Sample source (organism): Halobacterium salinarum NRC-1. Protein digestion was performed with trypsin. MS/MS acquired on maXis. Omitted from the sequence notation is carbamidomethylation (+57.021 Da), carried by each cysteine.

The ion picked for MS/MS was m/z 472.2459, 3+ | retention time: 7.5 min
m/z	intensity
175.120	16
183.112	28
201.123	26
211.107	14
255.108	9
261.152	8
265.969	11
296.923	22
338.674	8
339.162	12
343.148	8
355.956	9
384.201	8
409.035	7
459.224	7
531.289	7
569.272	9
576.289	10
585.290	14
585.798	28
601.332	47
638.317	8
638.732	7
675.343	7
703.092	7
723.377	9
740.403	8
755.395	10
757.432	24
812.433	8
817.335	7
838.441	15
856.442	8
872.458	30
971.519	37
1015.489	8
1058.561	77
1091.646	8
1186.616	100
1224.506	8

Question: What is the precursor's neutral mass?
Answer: 1413.716 Da, from (m/z − 1.00728) × 3.

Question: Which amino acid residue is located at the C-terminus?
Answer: R (arginine).

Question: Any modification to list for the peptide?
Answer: No reportable modification.

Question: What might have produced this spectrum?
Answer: EVQSVDRPTVER
Estimated probability: 99%

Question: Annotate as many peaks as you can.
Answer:
m/z 175.120: y1
m/z 201.123: a2
m/z 211.107: b2-H2O
m/z 339.162: b3-H2O
m/z 601.332: y5
m/z 740.403: y6-NH3
m/z 757.432: y6
m/z 872.458: y7
m/z 971.519: y8
m/z 1058.561: y9
m/z 1186.616: y10

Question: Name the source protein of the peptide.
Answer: Uncharacterized protein (VNG_2509H, A0A510N9C4), residues 108 to 119.

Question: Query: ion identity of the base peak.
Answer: At m/z 1186.616 the ion is y10, which denotes the last 10 residues (QSVDRPTVER), charge 1+.